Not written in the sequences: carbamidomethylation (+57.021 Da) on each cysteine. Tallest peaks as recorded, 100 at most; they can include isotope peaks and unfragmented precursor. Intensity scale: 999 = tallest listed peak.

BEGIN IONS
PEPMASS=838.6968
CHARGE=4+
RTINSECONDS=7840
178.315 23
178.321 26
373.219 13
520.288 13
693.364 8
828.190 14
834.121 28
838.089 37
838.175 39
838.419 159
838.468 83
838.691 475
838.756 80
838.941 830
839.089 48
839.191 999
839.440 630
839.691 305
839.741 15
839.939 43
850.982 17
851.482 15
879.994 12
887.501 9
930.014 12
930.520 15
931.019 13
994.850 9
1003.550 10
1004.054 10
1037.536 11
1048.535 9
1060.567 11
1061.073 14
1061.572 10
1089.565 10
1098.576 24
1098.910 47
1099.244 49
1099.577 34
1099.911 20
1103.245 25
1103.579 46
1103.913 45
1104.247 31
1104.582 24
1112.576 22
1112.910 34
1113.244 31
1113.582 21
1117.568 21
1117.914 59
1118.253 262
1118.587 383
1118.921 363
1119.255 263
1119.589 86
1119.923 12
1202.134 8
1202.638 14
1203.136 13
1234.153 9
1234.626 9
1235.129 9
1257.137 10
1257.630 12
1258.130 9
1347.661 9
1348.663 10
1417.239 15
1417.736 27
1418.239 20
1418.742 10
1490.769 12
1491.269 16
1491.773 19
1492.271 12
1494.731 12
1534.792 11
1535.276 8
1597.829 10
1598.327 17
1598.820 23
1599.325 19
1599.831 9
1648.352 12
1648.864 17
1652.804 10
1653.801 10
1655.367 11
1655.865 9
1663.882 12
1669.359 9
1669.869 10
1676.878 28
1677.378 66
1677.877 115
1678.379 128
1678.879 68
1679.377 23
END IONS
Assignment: NIQFFVHCIGNFTGKPELGIIQDHVALQR
Confidence in the match: 90%
Modified residues: only the fixed ones; Error: +7.0 ppm; Explained intensity: 50%; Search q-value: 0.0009; Stretches of unproven order: N1-Q3, F5-G10, K15-I21, Q22-Q28
Peak labels:
* 887.50 = y16^2
* 850.98 = z15^2
* 930.01 = z17^2
* 1003.55 = z18^2
* 1060.57 = z19^2
* 1417.24 = z25^2
* 1490.77 = z26^2
* 373.22 = c3
* 520.29 = c4
* 1347.66 = c11
* 1494.73 = c12
* 1202.13 = c21^2
* 1597.83 = c28^2
* 838.69 = prec^4
* 1117.91 = prec^3
* 838.94 = prec^4 M+1
* 839.19 = prec^4 M+2
* 839.44 = prec^4 M+3
* 851.48 = z15^2 M+1
* 930.52 = z17^2 M+1
* 931.02 = z17^2 M+2
* 1004.05 = z18^2 M+1
* 1061.07 = z19^2 M+1
* 1061.57 = z19^2 M+2
* 1202.64 = c21^2 M+1
* 1203.14 = c21^2 M+2
* 1348.66 = c11 M+1
* 1417.74 = z25^2 M+1
* 1418.24 = z25^2 M+2
* 1418.74 = z25^2 M+3
* 1491.27 = z26^2 M+1
* 1491.77 = z26^2 M+2
* 1492.27 = z26^2 M+3
* 1598.33 = c28^2 M+1
* 1598.82 = c28^2 M+2
* 1599.33 = c28^2 M+3

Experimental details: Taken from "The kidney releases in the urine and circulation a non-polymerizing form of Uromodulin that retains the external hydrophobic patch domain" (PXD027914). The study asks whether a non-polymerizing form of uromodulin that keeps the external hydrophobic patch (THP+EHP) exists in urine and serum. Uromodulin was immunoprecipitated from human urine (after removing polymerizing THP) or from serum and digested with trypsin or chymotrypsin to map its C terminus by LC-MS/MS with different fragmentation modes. Sample details: organism: Homo sapiens; method: Orbitrap Fusion Lumos, trypsin digest, EThcD. Digested with trypsin. For these spectra the fragmentation method was EThcD.